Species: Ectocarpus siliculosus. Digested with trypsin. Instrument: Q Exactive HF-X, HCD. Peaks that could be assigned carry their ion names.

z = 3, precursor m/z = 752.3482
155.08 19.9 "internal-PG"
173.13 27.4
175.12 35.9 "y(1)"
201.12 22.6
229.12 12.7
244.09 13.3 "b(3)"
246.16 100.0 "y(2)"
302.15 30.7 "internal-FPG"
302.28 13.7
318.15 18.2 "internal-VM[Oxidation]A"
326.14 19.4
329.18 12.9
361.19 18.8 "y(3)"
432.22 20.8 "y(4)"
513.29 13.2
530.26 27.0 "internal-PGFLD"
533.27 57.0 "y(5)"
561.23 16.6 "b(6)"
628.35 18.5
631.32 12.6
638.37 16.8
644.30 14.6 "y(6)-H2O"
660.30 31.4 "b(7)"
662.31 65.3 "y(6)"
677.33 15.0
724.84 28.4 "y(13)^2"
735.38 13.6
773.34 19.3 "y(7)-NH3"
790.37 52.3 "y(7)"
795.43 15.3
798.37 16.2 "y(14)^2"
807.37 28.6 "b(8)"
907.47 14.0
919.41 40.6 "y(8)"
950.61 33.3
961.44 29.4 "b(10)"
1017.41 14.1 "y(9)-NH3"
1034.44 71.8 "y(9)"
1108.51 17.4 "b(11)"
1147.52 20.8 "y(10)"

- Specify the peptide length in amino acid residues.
  It has 21 residues.

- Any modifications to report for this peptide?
  Yes. The peptide carries the following: oxidation on M5.

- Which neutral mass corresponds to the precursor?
  In daltons, 2254.023, from (m/z − 1.00728) × 3.

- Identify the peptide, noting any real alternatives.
  * ADGVM[Oxidation]AVFPGFLDEQETADAR	99%

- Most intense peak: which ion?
  That peak, m/z 246.16, is y(2): the last 2 residues (AR), charge 1+.